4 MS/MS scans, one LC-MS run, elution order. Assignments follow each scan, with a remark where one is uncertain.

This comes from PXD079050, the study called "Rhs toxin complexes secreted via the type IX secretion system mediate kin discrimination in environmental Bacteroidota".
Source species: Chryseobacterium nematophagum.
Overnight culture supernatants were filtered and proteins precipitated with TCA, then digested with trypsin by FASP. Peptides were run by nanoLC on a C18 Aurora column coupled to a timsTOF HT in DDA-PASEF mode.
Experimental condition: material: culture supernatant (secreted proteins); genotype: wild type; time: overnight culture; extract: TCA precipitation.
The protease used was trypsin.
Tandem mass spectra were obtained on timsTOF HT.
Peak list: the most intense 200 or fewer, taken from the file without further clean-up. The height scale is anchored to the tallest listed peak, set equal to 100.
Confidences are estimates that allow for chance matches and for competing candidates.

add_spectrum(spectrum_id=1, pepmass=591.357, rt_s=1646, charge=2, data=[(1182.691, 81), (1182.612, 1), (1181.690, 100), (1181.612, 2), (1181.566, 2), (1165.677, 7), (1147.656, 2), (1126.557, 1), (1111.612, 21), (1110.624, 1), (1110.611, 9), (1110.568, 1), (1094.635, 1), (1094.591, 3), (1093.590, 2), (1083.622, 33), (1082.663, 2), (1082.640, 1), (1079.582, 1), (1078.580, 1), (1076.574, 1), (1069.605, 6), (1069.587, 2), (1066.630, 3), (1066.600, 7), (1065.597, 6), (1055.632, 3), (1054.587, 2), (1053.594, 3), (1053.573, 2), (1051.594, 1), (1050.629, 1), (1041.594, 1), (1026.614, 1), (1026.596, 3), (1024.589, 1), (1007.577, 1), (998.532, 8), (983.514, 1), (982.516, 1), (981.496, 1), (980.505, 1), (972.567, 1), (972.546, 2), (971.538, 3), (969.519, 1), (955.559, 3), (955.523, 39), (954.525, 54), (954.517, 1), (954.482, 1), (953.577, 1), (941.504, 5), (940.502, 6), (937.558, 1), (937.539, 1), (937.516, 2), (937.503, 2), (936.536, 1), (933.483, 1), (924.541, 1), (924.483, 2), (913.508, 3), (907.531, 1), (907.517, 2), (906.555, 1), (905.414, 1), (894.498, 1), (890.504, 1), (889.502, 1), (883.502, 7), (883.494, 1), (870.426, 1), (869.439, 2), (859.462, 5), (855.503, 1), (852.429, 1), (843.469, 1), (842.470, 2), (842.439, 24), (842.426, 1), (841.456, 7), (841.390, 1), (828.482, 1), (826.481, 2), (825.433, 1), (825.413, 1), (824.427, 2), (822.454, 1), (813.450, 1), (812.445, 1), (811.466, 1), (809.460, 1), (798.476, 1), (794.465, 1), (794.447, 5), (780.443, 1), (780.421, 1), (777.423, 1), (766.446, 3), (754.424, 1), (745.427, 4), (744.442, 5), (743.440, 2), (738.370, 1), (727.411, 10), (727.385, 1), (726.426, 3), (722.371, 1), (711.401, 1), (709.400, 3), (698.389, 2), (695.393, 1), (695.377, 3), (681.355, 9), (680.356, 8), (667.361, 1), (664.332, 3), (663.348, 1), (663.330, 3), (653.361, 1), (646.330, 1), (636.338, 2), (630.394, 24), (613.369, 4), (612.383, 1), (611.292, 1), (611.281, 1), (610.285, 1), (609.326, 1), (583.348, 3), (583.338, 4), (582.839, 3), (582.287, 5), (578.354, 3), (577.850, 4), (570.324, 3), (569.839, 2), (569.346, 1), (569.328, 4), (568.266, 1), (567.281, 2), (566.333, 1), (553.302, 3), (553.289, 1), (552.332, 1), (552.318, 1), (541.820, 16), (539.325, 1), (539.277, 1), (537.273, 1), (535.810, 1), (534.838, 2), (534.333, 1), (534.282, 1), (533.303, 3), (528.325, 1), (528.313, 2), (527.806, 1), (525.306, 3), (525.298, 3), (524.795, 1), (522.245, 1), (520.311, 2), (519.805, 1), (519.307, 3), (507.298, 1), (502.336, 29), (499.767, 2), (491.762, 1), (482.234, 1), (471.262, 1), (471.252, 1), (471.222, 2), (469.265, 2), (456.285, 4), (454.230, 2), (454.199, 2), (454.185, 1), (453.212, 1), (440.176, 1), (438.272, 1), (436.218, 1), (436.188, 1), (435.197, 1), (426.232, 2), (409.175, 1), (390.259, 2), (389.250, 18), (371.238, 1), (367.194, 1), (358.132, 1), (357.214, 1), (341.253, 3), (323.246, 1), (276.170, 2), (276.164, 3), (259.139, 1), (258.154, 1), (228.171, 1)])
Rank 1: no reliable match

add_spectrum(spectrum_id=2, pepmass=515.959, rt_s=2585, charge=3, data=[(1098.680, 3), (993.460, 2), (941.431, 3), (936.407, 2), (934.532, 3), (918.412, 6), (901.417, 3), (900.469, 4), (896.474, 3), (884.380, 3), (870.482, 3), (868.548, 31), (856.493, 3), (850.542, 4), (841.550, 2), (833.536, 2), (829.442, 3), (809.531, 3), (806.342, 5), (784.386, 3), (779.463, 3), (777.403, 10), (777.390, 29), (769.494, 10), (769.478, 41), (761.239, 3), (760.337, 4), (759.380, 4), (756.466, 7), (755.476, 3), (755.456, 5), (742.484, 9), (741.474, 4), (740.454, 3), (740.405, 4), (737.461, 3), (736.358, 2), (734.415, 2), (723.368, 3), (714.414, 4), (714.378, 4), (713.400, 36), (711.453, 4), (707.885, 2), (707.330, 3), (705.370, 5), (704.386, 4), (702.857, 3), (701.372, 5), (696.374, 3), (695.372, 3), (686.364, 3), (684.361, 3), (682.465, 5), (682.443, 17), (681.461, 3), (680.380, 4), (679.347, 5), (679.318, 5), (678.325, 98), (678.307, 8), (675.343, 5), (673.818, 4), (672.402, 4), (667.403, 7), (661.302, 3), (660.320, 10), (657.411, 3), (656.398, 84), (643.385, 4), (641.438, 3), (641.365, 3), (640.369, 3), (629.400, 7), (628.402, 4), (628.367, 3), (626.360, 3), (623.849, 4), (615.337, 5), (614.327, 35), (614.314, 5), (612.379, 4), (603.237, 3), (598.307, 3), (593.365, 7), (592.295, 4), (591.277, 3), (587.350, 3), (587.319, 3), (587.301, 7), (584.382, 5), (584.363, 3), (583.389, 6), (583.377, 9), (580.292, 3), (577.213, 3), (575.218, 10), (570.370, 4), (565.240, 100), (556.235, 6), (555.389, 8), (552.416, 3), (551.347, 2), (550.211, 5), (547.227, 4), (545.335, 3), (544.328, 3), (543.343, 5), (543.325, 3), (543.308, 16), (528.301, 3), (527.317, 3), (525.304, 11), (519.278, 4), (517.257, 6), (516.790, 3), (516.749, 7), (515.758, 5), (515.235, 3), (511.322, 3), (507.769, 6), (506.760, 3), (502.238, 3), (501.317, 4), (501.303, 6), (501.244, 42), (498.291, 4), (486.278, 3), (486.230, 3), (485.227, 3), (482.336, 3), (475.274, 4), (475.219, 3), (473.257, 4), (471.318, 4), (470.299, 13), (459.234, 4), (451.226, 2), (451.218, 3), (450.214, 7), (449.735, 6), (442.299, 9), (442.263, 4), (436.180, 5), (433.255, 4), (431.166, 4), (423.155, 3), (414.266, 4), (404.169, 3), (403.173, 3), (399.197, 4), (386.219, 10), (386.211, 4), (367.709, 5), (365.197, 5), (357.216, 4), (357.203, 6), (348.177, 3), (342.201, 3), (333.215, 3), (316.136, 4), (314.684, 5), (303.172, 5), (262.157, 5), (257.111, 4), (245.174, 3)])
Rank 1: SVIKN(+0.98)IIVLDM(+15.99)AGR
Probability correct: 99%
Order taken from the database: S1-V2, K4-N5, A12-R14
Fragment matches:
| m/z | ion |
|---|---|
| 303.172 | y3 +AGR |
| 450.214 | y4 +M(+15.99) |
| 565.240 | y5 +D |
| 678.325 | y6 +L |
| 777.390 | y7 +V |
| 623.849 | y11^2 |
| 680.380 | y12^2 +I |
| 543.308 | b5 |
| 656.398 | b6 +I |
| 769.478 | b7 +I |
| 868.548 | b8 +V |
| 386.211 | y4-CH4SO |
| 501.244 | y5-CH4SO |
| 547.227 | y5-H2O |
| 614.327 | y6-CH4SO |
| 660.320 | y6-H2O |
| 661.302 | y6-NH3 |
| 759.380 | y7-H2O |
| 525.304 | b5-H2O |
| 850.542 | b8-H2O |
| 628.402 | a6 |
| 342.201 | int N(+0.98)II |
| 470.299 | int IKN(+0.98)I |
| 475.219 | int VLDM(+15.99) |
| 451.218 | y4 13C |

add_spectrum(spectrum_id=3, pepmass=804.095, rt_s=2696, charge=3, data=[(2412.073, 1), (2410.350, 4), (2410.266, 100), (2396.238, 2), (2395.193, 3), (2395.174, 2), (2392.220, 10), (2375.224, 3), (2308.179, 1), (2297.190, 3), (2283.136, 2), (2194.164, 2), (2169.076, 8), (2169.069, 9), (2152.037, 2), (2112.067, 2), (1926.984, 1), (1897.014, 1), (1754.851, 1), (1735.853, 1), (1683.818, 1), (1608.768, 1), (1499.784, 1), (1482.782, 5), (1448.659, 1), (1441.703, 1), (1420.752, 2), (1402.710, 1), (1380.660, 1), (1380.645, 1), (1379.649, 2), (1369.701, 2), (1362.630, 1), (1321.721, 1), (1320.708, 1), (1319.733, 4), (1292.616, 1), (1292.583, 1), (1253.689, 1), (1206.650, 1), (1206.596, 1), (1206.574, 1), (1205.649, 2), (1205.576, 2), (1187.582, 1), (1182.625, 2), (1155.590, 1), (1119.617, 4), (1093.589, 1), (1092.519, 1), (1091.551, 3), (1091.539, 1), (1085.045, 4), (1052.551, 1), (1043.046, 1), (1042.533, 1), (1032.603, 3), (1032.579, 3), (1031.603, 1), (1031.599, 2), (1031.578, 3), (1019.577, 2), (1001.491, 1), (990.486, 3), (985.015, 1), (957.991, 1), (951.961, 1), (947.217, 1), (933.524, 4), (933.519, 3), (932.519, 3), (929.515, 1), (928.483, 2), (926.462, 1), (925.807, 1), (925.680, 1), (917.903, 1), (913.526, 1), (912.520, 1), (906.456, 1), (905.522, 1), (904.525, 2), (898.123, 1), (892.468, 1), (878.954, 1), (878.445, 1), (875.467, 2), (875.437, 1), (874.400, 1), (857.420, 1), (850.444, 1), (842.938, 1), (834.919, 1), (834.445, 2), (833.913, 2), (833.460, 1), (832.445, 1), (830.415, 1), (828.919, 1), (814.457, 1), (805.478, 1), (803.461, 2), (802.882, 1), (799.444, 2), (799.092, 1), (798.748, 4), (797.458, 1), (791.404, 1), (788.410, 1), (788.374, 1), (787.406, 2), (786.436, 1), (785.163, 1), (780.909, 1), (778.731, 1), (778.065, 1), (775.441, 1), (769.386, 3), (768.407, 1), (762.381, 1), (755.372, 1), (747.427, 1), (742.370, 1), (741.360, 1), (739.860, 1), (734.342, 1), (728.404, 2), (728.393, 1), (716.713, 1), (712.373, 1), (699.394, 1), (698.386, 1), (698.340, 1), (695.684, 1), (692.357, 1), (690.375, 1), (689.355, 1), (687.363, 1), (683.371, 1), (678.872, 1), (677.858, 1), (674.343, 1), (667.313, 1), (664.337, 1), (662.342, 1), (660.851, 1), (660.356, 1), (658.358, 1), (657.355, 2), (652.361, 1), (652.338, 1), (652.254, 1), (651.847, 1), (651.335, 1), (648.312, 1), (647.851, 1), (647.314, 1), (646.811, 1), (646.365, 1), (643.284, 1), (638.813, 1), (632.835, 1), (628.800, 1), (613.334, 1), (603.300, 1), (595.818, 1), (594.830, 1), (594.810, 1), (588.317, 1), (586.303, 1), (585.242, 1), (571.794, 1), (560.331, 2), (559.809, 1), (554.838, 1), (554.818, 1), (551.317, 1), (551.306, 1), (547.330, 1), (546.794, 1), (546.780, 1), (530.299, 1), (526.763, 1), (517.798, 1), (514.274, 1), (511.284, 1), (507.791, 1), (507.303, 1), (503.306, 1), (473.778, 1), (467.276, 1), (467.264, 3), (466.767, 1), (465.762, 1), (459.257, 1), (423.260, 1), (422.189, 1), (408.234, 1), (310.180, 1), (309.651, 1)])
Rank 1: IKGNAQ(+0.98)EAEIKADIETALANGPR
Probability correct: 55%
Could also be: IKGN(+0.98)AQEAEIKADIETALANGPR, 10%
Fragment matches (first sequence):
| m/z | ion |
|---|---|
| 514.274 | y5 |
| 799.444 | y8 +TAL |
| 928.483 | y9 +E |
| 1926.984 | y18 |
| 2112.067 | y20 +NA |
| 2169.076 | y21 +G |
| 1085.045 | y21^2 |
| 2297.190 | y22 +K |
| 613.334 | b6 |
| 742.370 | b7 +E |
| 1369.701 | b13 |
| 1482.782 | b14 +I |
| 892.468 | b17^2 +ETA |
| 1897.014 | b18 +L |
| 2152.037 | y21-NH3 |
| 467.264 | b5-NH3 |
| 2410.266 | precursor |

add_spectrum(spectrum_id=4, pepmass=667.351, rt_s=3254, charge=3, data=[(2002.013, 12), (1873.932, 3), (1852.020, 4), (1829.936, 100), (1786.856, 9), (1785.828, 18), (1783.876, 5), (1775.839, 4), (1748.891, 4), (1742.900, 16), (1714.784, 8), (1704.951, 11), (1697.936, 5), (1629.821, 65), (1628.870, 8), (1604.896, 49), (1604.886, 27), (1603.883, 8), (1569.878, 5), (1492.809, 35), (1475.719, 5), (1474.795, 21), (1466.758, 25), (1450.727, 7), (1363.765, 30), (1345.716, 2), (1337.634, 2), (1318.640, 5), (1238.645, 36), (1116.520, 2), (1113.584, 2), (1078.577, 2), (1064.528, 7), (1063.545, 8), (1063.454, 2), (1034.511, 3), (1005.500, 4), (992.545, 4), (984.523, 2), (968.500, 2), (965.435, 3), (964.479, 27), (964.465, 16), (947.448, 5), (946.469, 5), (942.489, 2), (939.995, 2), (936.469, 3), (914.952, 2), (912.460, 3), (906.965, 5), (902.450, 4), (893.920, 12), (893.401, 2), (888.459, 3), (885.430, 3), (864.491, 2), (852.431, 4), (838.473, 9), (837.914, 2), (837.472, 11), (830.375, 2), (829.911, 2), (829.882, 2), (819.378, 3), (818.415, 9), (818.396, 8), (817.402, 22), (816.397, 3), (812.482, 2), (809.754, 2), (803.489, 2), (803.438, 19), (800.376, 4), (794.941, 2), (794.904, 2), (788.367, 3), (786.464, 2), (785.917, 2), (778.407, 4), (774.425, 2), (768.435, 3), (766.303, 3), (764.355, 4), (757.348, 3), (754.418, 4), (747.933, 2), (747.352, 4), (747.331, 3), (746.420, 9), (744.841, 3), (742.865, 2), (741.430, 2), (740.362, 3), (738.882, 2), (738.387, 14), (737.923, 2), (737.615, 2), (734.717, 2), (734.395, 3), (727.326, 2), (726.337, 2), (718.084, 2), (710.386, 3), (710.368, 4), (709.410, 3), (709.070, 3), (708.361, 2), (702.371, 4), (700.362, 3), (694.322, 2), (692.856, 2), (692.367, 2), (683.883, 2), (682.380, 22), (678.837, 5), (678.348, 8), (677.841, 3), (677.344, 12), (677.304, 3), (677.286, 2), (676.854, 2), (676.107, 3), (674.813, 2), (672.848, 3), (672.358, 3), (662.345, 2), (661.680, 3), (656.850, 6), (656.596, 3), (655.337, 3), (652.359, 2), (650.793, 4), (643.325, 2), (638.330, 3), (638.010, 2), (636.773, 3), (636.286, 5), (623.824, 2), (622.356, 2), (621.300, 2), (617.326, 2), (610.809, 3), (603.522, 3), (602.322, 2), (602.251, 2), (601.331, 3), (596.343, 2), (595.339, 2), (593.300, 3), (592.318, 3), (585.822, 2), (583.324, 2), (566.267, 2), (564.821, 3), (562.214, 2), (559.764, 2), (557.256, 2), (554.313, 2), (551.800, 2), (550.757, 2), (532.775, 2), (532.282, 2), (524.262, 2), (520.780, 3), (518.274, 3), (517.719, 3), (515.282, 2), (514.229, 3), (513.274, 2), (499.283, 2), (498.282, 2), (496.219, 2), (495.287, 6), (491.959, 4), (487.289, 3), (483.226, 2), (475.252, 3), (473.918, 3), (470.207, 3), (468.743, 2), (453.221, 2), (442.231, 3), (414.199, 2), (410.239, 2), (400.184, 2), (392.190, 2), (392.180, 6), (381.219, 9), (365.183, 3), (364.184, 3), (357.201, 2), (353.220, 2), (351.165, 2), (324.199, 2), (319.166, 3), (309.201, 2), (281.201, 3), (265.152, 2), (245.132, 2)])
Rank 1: AVSIYLN(+0.98)PTKDAMTIFSK
Probability correct: 90%
Order taken from the database: A1-V2, P8-T9, A12-M13, T14-I15, F16-K18
Fragment matches:
| m/z | ion |
|---|---|
| 381.219 | y3 +FSK |
| 595.339 | y5 +TI |
| 912.460 | y8 +DAM |
| 520.780 | y9^2 +K |
| 1238.645 | y11 +PT |
| 677.344 | y12^2 +N(+0.98) |
| 1466.758 | y13 +L |
| 1629.821 | y14 +Y |
| 1742.900 | y15 +I |
| 1829.936 | y16 +S |
| 602.322 | b11^2 |
| 364.184 | y3-NH3 |
| 906.965 | y16-NH3^2 |
| 353.220 | b4-H2O |
| 942.489 | b9-H2O |
| 1748.891 | b16-H2O |
| 661.680 | precursor-NH3^3 |
| 392.180 | int YLN(+0.98) |
| 442.231 | int N(+0.98)PTK |
| 677.841 | y12^2 13C |